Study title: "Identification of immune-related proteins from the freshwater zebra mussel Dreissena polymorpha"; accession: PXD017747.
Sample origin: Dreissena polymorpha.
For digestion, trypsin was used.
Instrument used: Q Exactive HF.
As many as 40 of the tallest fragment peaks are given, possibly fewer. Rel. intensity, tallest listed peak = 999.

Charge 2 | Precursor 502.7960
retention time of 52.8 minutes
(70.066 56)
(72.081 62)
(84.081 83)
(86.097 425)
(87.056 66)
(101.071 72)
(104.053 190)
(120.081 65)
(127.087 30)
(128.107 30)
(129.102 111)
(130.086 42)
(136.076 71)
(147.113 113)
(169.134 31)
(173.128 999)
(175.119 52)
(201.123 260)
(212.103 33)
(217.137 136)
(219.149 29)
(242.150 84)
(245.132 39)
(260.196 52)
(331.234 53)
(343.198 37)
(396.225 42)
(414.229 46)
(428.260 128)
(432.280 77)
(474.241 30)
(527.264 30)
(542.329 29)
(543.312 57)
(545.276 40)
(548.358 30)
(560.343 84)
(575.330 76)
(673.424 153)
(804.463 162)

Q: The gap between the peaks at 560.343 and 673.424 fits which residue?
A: A difference of 113.081 is observed; it matches leucine or isoleucine (L/I), residue mass 113.084.

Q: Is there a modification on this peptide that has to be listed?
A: Modifications to report: none.

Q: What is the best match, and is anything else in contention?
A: SLMLQTAIK, probability 0.99

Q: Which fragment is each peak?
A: 84.081 is imm(K-NH3), 86.097 is imm(L/I), 101.071 is imm(Q), 104.053 is imm(M), 129.102 is y1-H2O, 130.086 is y1-NH3, 147.113 is y1, 173.128 is a2, 201.123 is b2, 217.137 is int(LM-CO), 242.150 is int(LQ), 245.132 is int(LM), 260.196 is y2, 331.234 is y3, 343.198 is int(LQT), 432.280 is y4, 474.241 is int(MLQT), 542.329 is y5-H2O, 543.312 is y5-NH3, 560.343 is y5, 673.424 is y6, 804.463 is y7

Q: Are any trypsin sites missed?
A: None.

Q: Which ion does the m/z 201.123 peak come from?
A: Ion b2 is the peak at m/z 201.123: the first 2 residues (SL), charge 1+.

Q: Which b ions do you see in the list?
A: b2.